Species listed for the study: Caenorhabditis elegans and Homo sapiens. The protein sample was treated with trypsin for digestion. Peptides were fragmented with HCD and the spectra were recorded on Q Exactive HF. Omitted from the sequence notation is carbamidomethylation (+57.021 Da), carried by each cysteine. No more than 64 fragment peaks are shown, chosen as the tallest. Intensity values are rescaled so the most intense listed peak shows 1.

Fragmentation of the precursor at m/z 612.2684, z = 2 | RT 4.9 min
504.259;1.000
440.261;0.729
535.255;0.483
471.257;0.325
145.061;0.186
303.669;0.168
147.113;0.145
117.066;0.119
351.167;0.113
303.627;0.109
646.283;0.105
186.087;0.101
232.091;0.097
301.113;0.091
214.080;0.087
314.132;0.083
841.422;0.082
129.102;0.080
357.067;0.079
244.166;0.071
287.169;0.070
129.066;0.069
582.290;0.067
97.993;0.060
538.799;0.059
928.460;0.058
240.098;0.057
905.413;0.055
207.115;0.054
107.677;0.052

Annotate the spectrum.
147.113 y1 +K; 351.167 y3 +GM[Oxidation]; 535.255 y5 +PS; 905.413 y9; 145.061 b2 +SG; 232.091 b3 +S; 129.102 y1-H2O; 287.169 y3-CH4SO; 471.257 y5-CH4SO; 646.283 y6-NH3; 214.080 b3-H2O; 301.113 b4-H2O; 117.066 a2

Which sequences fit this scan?
- SGSSGGQQPSGM[Oxidation]K [0.99]

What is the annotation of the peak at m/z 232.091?
The ion observed at m/z 232.091 is b3. It represents the first 3 residues (SGS), charge 1+.

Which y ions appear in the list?
y1, y3, y5 and y9.

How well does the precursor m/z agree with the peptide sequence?
The calculated value is m/z 612.2697, and the resulting error is -2.1 ppm.

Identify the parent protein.
MICOS complex subunit MIC25 (CHCHD6, Q9BRQ6, Homo sapiens), residues 72 to 84.